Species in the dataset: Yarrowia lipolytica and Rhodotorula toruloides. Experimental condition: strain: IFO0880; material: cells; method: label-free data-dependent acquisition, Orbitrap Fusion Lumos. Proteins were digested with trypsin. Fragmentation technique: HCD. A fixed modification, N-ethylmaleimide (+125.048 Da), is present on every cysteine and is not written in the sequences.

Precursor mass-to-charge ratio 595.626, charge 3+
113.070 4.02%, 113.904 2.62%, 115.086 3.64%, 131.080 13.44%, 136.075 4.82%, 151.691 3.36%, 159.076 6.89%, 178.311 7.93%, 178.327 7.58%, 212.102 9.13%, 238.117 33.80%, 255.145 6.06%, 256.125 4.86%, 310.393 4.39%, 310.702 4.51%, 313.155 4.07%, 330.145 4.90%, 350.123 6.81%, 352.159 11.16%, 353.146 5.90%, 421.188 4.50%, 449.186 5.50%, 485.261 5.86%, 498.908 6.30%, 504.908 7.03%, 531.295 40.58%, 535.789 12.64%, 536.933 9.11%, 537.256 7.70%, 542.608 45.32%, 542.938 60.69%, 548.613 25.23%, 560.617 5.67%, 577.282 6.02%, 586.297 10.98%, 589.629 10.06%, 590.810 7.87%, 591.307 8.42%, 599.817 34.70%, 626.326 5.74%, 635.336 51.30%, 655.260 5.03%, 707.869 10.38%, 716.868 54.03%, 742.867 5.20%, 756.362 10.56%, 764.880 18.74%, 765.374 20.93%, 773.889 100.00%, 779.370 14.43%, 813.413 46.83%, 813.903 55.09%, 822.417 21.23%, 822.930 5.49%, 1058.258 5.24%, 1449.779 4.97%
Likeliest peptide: SAPN[-17.0265]YAQTRPENVQAR
How sure: leaning
Peak assignments: y7 813.413, y8++ 485.261, y9++ 535.789, y10++ 599.817, y11++ 635.336, y12++ 716.868, y13++ 765.374, y14++ 813.903, y14+++ 542.938, b2 159.076, b3 256.125, b4 353.146, y10-H2O++ 590.810, y10-NH3++ 591.307, y11-H2O++ 626.326, y12-H2O++ 707.869, y13-H2O++ 756.362, b3-H2O 238.117, a2 131.080, parent-H2O+++ 589.629, imm. Y 136.075